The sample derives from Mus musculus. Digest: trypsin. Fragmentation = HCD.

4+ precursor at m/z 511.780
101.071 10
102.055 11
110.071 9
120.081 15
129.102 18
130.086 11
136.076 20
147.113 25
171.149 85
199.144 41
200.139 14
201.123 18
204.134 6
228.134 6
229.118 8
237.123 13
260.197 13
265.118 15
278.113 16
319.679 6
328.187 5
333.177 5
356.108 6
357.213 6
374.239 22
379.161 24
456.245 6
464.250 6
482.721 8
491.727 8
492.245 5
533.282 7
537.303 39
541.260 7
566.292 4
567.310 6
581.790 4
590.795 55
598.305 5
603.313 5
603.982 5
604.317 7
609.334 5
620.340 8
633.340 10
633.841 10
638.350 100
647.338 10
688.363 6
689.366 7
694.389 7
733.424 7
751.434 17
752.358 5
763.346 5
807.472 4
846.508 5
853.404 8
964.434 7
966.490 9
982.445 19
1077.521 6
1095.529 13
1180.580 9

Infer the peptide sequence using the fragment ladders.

Since the precursor at m/z 511.780 has charge 4+, its neutral mass is 2043.091 Da.

y ladder, starting at 19.018 for water plus a proton, read from the C-terminus:
y1 147.113: +128.095 = K
y2 260.197: +113.084 = L/I
y3 374.239: +114.042 = N
y4 537.303: +163.064 = Y
y5 638.350: +101.047 = T
y6 751.434: +113.084 = L/I
The whole peptide (MH+) lies 1292.66 above the last y ion, matching an unread stretch

b ladder, starting at 1.007 for a proton, read from the N-terminus:
b2 199.144: +198.137 = perhaps V + V
b3 328.187: +129.043 = E
b5 566.292: +238.105 = a gap that could be H + T
b6 694.389: +128.097 = K
b7 807.472: +113.083 = L/I
b(n) 1180.580: +373.108 = an unread stretch

Across the two ladders, b 1180.580 to the complement of y 751.434: 113.09 = L/I

These singly charged ions give only part of the sequence: {198.137}E{238.105}KL{373.108}LLTYNLK. Any L could be I.

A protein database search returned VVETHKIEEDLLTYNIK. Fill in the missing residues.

VV weighs 198.137, for the gap of 198.137.
TH weighs 238.107, for the gap of 238.105.
EED weighs 373.112, for the gap of 373.108.
The whole peptide comes to 2043.089 Da, against 2043.091 measured.

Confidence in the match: high
Annotated peaks:
imm E 102.055
imm H 110.071
y1-H2O 129.102
y1-NH3 130.086
imm Y 136.076
y1 147.113
a2 171.149
b2 199.144
internal NI-CO 200.139
internal VE-CO 201.123
internal NI 228.134
internal VE 229.118
internal TY-CO 237.123
y2 260.197
internal TY 265.118
internal YN 278.113
y5²⁺ 319.679
b3 328.187
y3-NH3 357.213
y3 374.239
internal TYN 379.161
internal LTYN 492.245
b9²⁺ 533.282
y4 537.303
b5 566.292
b10-H2O²⁺ 581.790
b10²⁺ 590.795
y5-H2O 620.340
b16³⁺ 633.340
y5 638.350
b11²⁺ 647.338
b6 694.389
y6-H2O 733.424
y6 751.434
b7 807.472
y7-H2O 846.508
b10 1180.580